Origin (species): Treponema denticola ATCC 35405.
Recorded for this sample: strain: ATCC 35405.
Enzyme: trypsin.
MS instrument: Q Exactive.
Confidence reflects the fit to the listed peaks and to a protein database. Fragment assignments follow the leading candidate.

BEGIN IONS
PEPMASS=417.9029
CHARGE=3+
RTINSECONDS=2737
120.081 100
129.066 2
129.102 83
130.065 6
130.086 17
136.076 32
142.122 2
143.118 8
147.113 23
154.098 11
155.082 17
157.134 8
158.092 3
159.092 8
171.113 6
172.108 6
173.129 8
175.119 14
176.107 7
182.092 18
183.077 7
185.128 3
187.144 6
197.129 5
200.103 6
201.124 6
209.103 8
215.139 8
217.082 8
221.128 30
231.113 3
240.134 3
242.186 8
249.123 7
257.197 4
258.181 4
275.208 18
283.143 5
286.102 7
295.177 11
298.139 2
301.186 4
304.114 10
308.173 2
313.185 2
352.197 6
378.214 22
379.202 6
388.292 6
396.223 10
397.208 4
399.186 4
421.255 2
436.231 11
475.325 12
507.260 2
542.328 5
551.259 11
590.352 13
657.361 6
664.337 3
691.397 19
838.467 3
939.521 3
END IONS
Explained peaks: 147.113: y1 +K, 275.208: y2 +K, 388.292: y3 +L, 475.325: y4 +S, 590.352: y5 +D, 691.397: y6 +T, 838.467: y7 +F, 939.521: y8 +T, 200.103: b2 +QA, 313.185: b3 +L, 129.102: y1-H2O, 130.086: y1-NH3, 257.197: y2-H2O, 258.181: y2-NH3, 182.092: b2-H2O, 183.077: b2-NH3, 295.177: b3-H2O, 396.223: b4-H2O, 397.208: b4-NH3, 172.108: a2, 157.134: int. AL-CO, 173.129: int. SL-CO, 185.128: int. AL, 187.144: int. LT-CO, 197.129: int. LT-H2O, 201.124: int. SL, 215.139: int. LT, 217.082: int. TD, 221.128: int. TF-CO, 231.113: int. TF-H2O, 242.186: int. LK, 249.123: int. TF, 286.102: int. TDS-H2O, 304.114: int. TDS, 120.081: Imm-F
Top hit: QALTFTDSLKK (almost certain)
Formula: C56H94N14O18 | Error: -0.1 ppm | Explained intensity: 69% | Precursor neutral mass: 1250.687 Da | Order not fixed by the main ion series: Q1-A2